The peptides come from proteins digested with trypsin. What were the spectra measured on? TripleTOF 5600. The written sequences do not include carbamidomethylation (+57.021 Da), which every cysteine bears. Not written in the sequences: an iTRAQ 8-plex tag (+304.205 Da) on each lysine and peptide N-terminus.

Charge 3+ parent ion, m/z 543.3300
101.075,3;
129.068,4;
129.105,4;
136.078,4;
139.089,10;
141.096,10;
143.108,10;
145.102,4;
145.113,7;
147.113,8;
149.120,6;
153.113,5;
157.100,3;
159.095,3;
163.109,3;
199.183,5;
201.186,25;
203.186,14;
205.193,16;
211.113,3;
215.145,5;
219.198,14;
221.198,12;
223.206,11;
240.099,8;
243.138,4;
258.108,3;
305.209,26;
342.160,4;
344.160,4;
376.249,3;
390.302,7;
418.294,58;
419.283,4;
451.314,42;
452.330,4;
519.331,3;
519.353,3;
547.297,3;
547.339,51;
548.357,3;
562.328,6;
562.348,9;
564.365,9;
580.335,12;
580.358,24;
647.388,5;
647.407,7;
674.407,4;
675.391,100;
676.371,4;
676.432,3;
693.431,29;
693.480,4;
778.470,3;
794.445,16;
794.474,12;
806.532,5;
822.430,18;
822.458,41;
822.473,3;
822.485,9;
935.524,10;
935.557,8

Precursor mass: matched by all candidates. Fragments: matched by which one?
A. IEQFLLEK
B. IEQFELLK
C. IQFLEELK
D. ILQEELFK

The answer is A, IEQFLLEK. Matched fragment ions of the b and y series: 9 for A, 6 for B, 5 for C and 2 for D.

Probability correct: 0.99
Interpreted peaks: internal EQ at 258.108, intact tag at 305.209, a1 at 390.302, b1 at 418.294, y1 at 451.314, a2 at 519.353, b2 at 547.339, y2-H2O at 562.348, y2 at 580.358, a3 at 647.407, b3 at 675.391, y3 at 693.431, y4 at 806.532, b4 at 822.473, b5 at 935.557